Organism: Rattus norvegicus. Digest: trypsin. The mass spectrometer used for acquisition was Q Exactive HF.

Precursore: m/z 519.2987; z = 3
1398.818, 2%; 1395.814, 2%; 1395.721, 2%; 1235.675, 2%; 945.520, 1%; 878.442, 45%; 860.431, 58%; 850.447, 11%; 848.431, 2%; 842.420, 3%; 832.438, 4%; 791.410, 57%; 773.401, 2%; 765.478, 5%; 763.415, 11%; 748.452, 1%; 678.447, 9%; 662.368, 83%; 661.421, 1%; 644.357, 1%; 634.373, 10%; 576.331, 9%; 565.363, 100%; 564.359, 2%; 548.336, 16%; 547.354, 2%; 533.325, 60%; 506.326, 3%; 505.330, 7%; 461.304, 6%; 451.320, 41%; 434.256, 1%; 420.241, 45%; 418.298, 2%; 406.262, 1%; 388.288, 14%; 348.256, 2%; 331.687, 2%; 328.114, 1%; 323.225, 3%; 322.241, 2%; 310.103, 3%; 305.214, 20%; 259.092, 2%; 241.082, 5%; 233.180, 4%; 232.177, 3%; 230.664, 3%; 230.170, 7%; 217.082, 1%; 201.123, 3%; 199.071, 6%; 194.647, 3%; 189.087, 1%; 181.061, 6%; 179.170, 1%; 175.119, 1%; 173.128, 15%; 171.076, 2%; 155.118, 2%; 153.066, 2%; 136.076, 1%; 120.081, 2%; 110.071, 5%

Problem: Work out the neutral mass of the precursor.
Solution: 1554.874 Da; that is (m/z − 1.00728) times 3.

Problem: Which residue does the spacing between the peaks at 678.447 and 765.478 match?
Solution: The spacing of 87.031 matches serine (S), whose residue mass is 87.032.

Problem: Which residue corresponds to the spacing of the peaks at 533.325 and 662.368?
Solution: The match is glutamate (E): gap 129.043, residue mass 129.043.

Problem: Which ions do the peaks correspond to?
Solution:
- y1, 451.32
- y2, 565.36
- y3, 678.45
- y4, 765.48
- b1, 420.24
- b2, 533.33
- b3, 662.37
- b4, 791.41
- b5, 878.44
- y2-H2O, 547.35
- y2-NH3, 548.34
- y3-NH3, 661.42
- y4-NH3, 748.45
- b3-H2O, 644.36
- b4-H2O, 773.40
- b5-H2O, 860.43
- a2, 505.33
- a3, 634.37
- a4, 763.42
- a5, 850.45
- internal SI-CO, 173.13
- internal ES-CO, 189.09
- internal ES-H2O, 199.07
- internal SI, 201.12
- internal ES, 217.08
- internal EE-H2O, 241.08
- internal EE, 259.09
- tag ion, 305.21

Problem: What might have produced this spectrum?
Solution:
* (tmtpro)-DLEESINK(tmtpro), probability 0.99

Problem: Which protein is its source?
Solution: Cytoplasmic linker associated protein 1 (Clasp1, F1LNQ9), residues 319 to 326.

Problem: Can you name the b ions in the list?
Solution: b1, b2, b3, b4 and b5.

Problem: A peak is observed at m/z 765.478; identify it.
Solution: m/z 765.478 is identified as y4, representing the last 4 residues (SINK), charge 1+.